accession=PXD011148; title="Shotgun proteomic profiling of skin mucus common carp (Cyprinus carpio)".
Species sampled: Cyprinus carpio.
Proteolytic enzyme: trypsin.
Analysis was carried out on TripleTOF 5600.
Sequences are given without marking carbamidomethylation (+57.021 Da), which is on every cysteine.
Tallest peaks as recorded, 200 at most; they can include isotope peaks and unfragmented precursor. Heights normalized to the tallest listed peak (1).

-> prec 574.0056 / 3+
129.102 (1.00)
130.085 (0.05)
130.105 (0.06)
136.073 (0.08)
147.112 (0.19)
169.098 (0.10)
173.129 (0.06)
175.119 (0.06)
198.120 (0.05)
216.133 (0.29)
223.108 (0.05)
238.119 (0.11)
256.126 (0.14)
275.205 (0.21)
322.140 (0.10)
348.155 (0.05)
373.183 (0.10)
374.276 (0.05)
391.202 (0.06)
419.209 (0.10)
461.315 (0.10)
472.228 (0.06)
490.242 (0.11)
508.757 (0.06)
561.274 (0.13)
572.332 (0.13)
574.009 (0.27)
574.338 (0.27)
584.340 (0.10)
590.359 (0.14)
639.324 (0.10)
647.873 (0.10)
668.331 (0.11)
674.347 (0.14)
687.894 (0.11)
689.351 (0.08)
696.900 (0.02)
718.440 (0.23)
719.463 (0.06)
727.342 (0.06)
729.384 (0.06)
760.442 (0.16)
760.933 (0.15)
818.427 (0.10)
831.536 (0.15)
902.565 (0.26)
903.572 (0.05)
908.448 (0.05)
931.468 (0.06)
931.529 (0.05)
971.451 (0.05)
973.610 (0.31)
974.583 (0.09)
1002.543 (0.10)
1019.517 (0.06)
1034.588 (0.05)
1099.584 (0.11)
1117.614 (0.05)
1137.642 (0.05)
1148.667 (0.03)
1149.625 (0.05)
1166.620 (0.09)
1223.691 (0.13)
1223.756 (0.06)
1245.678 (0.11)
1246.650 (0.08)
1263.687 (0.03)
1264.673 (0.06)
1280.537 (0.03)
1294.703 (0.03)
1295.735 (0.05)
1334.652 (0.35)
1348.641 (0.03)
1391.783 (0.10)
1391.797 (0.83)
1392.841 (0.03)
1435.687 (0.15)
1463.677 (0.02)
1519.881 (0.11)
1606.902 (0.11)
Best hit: LSKPASYAAIKESVKK [99%]
Molecular formula: C78H134N20O23
Calculated monoisotopic mass: 1718.9931 Da
Mass error: +1.1 ppm
Matched intensity: 47%
Cleavages seen: 15 of 15
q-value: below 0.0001
Protein's organism: Cyprinus carpio
Labelled peaks: 147.112 -> y1 +K, 275.205 -> y2 +K, 374.276 -> y3 +V, 461.315 -> y4 +S, 590.359 -> y5 +E, 718.440 -> y6 +K, 831.536 -> y7 +I, 902.565 -> y8 +A, 973.610 -> y9 +A, 1223.691 -> y11 +SY, 647.873 -> y12^2 +A, 1391.783 -> y13 +P, 1519.881 -> y14 +K, 760.442 -> y14^2, 1606.902 -> y15 +S, 584.340 -> b6, 818.427 -> b8 +YA, 1002.543 -> b10 +AI, 129.102 -> y1-H2O, 130.085 -> y1-NH3, 572.332 -> y5-H2O, 687.894 -> y13-NH3^2, 729.384 -> b7-H2O, 173.129 -> a2, 238.119 -> int PAS-H2O, 256.126 -> int PAS, 322.140 -> int ASY, 136.073 -> imm(Y), 130.105 -> y1-H2O 13C, 903.572 -> y8 13C